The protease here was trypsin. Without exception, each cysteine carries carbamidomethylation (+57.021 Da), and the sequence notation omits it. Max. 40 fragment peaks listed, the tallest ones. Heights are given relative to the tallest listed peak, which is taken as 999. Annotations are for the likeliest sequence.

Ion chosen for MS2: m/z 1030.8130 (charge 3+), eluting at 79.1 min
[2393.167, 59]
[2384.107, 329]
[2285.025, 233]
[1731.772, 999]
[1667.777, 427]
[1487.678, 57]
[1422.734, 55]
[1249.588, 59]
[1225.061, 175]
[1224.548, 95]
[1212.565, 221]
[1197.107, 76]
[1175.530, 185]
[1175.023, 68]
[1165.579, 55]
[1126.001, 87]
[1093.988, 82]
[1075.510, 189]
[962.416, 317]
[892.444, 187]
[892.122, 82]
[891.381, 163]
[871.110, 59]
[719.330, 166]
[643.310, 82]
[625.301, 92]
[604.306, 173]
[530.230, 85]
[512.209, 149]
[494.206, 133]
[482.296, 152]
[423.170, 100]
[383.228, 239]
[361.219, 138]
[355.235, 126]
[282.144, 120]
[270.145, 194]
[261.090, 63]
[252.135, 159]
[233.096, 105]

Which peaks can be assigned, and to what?
y(3) at 361.219, y(5) at 604.306, y(6) at 719.330, y(8) at 891.381, y(9) at 962.416, y(10) at 1075.510, y(11) at 1212.565, y(13) at 1487.678, y(15) at 1731.772, y(20)²⁺ at 1175.023, y(21)²⁺ at 1224.548, b(2) at 261.090, b(5) at 530.230, b(6) at 643.310, y(15)-CH4SO at 1667.777, y(21)-CH4SO at 2384.107, b(5)-H2O at 512.209, b(6)-H2O at 625.301, a(2) at 233.096, int. PTA-H2O at 252.135, int. PTA at 270.145, int. PTAI at 383.228, int. M[+15.9949]FQ at 423.170, int. PTAIV at 482.296, y(20)²⁺ iso1 at 1175.530

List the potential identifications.
EMPTAIVVEEM[+15.9949]IPM[+15.9949]FQHLAGDDQDSVR (high, 99%)

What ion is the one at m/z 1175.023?
The ion observed at m/z 1175.023 is y(20)²⁺. It represents the last 20 residues (VEEMIPMFQHLAGDDQDSVR), charge 2+.

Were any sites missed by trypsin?
No.

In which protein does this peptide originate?
Protein phosphatase PP2A regulatory subunit A (SMACR_01919, A0A8S8ZHQ9), residues 196 to 222.

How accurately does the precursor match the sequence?
Error in ppm: +0.9 (calculated m/z 1030.8121).